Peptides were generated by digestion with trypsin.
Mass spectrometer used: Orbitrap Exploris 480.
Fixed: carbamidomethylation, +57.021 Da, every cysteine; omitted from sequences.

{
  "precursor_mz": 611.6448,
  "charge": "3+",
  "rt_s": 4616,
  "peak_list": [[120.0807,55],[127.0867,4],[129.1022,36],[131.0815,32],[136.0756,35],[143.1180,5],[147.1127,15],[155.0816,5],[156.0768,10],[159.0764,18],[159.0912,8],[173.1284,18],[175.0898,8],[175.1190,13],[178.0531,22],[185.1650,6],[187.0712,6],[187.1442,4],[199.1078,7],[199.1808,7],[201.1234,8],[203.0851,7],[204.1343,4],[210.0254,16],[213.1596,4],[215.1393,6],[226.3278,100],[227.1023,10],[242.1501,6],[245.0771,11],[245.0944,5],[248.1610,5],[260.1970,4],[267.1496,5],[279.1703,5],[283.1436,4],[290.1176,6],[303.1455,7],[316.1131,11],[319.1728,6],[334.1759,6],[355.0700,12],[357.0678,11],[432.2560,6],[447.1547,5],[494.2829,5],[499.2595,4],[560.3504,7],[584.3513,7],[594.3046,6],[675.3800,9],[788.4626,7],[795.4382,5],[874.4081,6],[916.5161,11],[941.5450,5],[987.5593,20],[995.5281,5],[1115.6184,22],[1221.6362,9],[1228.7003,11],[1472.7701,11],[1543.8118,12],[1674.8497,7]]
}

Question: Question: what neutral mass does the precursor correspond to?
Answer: Mass (neutral) 1831.913 Da, computed as (m/z − 1.00728) × 3.

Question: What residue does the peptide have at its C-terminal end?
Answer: Arginine, R.

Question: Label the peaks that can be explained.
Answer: 175.12 = y1 +R, 319.17 = y3 +GS, 432.26 = y4 +L, 560.35 = y5 +K, 675.38 = y6 +D, 788.46 = y7 +L, 916.52 = y8 +Q, 987.56 = y9 +A, 494.28 = y9²⁺, 1115.62 = y10 +Q, 1228.70 = y11 +I, 1472.77 = y13 +DE, 1543.81 = y14 +A, 1674.85 = y15 +M, 159.08 = b2 +SA, 290.12 = b3 +M, 131.08 = a2, 316.11 = internal ADE, 447.15 = internal MADE

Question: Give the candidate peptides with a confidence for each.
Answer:
1. SAMADEIQAQLDKLGSR	secure

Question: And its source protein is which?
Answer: Spectrin, beta, non-erythrocytic 4 (Sptbn4, A0A0G2K677), residues 2057 to 2073; number of other genes with the same peptide: 1.